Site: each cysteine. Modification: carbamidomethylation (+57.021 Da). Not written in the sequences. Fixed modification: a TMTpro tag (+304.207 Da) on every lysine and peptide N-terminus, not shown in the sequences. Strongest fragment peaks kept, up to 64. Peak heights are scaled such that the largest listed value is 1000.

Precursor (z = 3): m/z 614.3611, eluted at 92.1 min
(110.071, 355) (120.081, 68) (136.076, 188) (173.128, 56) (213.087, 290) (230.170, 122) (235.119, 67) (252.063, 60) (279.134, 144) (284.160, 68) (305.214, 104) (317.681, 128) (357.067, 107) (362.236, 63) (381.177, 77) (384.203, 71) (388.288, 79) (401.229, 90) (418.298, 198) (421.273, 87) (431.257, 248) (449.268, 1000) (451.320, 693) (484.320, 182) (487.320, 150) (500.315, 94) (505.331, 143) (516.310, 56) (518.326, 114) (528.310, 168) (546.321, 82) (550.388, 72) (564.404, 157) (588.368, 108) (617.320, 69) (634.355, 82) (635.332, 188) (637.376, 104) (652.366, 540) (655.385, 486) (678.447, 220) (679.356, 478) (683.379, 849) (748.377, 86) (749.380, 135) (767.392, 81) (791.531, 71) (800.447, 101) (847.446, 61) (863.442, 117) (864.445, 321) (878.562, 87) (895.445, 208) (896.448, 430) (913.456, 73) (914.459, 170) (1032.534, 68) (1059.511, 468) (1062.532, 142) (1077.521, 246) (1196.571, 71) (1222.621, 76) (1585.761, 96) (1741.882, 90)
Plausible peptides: {"ISM[+15.9949]PDVSLNLK": "99%"}
Modified residues: oxidation on M3; Formula: C69[13C]14H143N15[15N]4O24S; Mass error: -0.6 ppm; Cleavages seen: 9 of 10; Precursor neutral mass: 1840.061 Da; Stretches of unproven order: P4-D5
Fragment matches: 451.320 y1, 564.404 y2, 678.447 y3, 791.531 y4, 878.562 y5, 418.298 b1, 505.331 b2, 652.366 b3, 864.445 b5, 487.320 b2-H2O, 588.368 b3-CH4SO, 634.355 b3-H2O, 800.447 b5-CH4SO, 1032.534 b7-H2O, 305.214 cleaved tag

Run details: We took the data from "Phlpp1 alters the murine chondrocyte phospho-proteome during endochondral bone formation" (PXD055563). Sample from Mus musculus. Sample conditions: material: chondrocytes; extract: phosphopeptide enriched (Fe-NTA); fraction: 04. Digestion protease: trypsin. The data come from Orbitrap Fusion Lumos.